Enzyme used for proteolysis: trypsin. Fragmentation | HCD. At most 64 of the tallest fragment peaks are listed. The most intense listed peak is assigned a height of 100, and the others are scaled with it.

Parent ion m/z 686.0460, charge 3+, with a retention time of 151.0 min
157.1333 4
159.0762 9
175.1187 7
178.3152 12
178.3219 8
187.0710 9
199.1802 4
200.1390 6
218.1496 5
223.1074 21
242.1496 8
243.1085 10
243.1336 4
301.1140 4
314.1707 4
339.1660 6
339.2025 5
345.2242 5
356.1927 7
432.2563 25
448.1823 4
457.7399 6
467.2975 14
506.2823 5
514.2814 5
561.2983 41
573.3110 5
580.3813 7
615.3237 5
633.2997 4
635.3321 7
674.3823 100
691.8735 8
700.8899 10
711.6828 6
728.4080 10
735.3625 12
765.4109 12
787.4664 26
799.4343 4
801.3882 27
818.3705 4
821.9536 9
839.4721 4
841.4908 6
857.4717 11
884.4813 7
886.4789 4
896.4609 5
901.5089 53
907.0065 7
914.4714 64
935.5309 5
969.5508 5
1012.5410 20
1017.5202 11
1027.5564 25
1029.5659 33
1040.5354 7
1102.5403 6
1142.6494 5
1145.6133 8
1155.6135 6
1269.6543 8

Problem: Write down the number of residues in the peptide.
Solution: Length: 20 residues.

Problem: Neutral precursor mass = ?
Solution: Applying (m/z − 1.00728) × 3 yields 2055.116 Da.

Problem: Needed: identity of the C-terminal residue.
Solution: Arginine, i.e. R.

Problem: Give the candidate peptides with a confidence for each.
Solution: DAGGFKGPALLQNILESGLR
Match probability: 0.99

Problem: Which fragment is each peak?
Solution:
a2: 159.0762
y1: 175.1187
b2: 187.0710
LQ internal: 242.1496
QN internal: 243.1085
LE internal: 243.1336
b4: 301.1140
GPAL internal: 339.2025
y3: 345.2242
LQN internal: 356.1927
y4: 432.2563
b5: 448.1823
b10++: 457.7399
y9-H2O++: 506.2823
b11++: 514.2814
y5: 561.2983
b7: 633.2997
b13++: 635.3321
y6: 674.3823
b14++: 691.8735
y7: 787.4664
b9: 801.3882
y8-NH3: 884.4813
a10: 886.4789
b10-H2O: 896.4609
y8: 901.5089
b10: 914.4714
y18++: 935.5309
y9-NH3: 1012.5410
b11: 1027.5564
y9: 1029.5659
y10: 1142.6494
b12: 1155.6135
b13: 1269.6543

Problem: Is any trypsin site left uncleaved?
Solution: Total missed: 1 (after K6).

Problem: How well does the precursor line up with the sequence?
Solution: The computed m/z is 686.0444; the error is therefore +2.4 ppm.